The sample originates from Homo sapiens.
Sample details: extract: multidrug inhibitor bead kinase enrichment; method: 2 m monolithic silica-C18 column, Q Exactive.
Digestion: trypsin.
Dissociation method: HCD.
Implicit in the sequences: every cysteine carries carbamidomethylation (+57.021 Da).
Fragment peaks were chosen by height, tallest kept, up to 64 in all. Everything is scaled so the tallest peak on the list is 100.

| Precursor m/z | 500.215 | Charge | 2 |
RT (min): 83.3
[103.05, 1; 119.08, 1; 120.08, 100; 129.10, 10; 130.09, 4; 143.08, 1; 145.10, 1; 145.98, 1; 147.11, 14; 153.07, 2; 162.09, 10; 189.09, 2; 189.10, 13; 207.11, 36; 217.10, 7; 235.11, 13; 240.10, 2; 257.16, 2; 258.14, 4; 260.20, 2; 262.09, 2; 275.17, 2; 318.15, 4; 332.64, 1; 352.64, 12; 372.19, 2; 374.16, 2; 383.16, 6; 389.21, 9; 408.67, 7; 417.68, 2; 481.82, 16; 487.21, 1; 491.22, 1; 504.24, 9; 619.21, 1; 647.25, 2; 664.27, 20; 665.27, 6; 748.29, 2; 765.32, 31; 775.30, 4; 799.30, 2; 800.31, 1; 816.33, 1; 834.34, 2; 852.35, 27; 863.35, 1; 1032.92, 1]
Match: FSTCDNQK (0.99)
Modified residues: only the fixed ones
Matched intensity: 78%
Protein match: TGF-beta receptor type-2 (TGFBR2, P37173)
Protein's organism: Homo sapiens
Precursor neutral mass: 998.415 Da
Assignments:
mz,ion
147.11,y1+ +K
275.17,y2+ +Q
389.21,y3+ +N
504.24,y4+ +D
664.27,y5+ +C
332.64,y5++
765.32,y6+ +T
383.16,y6++
852.35,y7+ +S
235.11,b2+ +FS
129.10,y1-H2O+
130.09,y1-NH3+
257.16,y2-H2O+
258.14,y2-NH3+
372.19,y3-NH3+
487.21,y4-NH3+
647.25,y5-NH3+
748.29,y6-NH3+
374.16,y6-H2O++
834.34,y7-H2O+
417.68,y7-H2O++
217.10,b2-H2O+
318.15,b3-H2O+
207.11,a2+
189.09,int. ST
262.09,int. TC
120.08,imm. F